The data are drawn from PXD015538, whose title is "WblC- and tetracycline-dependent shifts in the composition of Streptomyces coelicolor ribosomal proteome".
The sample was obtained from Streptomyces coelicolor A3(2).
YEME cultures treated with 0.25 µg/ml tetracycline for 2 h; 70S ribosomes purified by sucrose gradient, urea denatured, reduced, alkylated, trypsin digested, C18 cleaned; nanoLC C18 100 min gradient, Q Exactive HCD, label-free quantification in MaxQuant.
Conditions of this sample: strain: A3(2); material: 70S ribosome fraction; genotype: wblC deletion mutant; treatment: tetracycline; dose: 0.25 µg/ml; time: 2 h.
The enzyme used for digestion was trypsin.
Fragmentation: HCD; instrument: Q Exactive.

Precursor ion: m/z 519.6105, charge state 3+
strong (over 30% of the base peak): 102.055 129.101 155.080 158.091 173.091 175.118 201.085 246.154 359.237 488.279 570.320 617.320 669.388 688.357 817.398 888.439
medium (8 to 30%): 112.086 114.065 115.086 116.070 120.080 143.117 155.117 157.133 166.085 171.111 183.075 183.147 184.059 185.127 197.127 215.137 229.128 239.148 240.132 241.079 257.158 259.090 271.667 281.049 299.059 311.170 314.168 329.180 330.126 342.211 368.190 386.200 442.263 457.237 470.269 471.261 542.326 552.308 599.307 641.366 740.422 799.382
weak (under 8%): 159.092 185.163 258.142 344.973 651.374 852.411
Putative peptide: GAKEALVAEAEELAR (very strong)
Chemical formula: C66H113N19O24
Monoisotopic mass: 1555.8206 Da
Share of listed intensity explained: 81%
Backbone bonds with an ion: 12 of 14
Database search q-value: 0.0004
Organism: Streptomyces coelicolor
Order taken from the database: G1-K3
Ion assignments: imm E at 102.055 | imm R-17 at 112.086 | b3-18(2+) at 120.080 | internal VA-28 at 143.117 | internal AL-28 at 157.133 | y1-17 at 158.091 | internal VA at 171.111 | internal EA-28 at 173.091 | y1 at 175.118 | internal EA-18 at 183.075 | internal AL at 185.127 | internal EA at 201.085 | y2-17 at 229.128 | b3-18 at 239.148 | b3-17 at 240.132 | internal EE-18 at 241.079 | y2 at 246.154 | b3 at 257.158 | internal KE at 258.142 | internal EE at 259.090 | internal AKE-18 at 311.170 | internal EAL at 314.168 | internal AKE at 329.180 | internal EAE at 330.126 | y3-17 at 342.211 | y3 at 359.237 | b4-18 at 368.190 | b4 at 386.200 | internal KEAL at 442.263 | b5 at 457.237 | y4-18 at 470.269 | y4 at 488.279 | a6 at 542.326 | b6-18 at 552.308 | b6 at 570.320 | y5-18 at 599.307 | y5 at 617.320 | b7-18 at 651.374 | b7 at 669.388 | y6 at 688.357 | b8 at 740.422 | y7-18 at 799.382 | y7 at 817.398 | y8 at 888.439